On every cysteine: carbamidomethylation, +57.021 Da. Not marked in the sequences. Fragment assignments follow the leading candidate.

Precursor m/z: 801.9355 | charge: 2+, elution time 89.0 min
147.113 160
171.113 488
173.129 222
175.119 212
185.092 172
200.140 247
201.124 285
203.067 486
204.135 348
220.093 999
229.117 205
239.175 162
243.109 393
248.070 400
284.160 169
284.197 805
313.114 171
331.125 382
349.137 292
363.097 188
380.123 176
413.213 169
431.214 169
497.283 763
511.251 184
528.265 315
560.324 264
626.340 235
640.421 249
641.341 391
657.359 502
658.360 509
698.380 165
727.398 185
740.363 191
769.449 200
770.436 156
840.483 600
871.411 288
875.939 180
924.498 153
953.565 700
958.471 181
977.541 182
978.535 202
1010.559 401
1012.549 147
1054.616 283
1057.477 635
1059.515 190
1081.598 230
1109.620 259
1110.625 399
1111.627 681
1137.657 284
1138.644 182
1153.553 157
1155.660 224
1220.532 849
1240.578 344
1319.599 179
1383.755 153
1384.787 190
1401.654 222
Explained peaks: 203.067 is y2-NH3, 220.093 is y2, 331.125 is y3-H2O, 349.137 is y3, 431.214 is int SETL, 528.265 is int PSETL, 727.398 is b7, 840.483 is b8, 953.565 is b9, 1054.616 is b10, 1137.657 is b11-H2O, 1138.644 is b11-NH3, 1155.660 is b11
Peptide: IAKPSETLITTVESN, 99%
Modified residues: none
Molecular formula: C69H119N17O26
Monoisotopic mass: 1601.8512 Da
Bond coverage: 7 of 14
Protein: Cytochrome b5 (Cyb5a, P00173)
Location: 92-106
Species: Rattus norvegicus
Measured neutral mass: 1601.856 Da
Specificity: one end was not made by the enzyme
Residues whose order the peaks leave open: I1-T7, S14-N15

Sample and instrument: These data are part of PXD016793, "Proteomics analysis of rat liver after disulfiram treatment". Origin (species): Rattus norvegicus. Recorded for this sample: strain: Sprague-Dawley; material: liver; treatment: disulfiram; dose: 100 mg/kg body weight; medium: standard diet; time: 12 weeks. Enzymatic digestion was performed using trypsin. For these measurements the instrument was Q Exactive and fragmentation was done by HCD.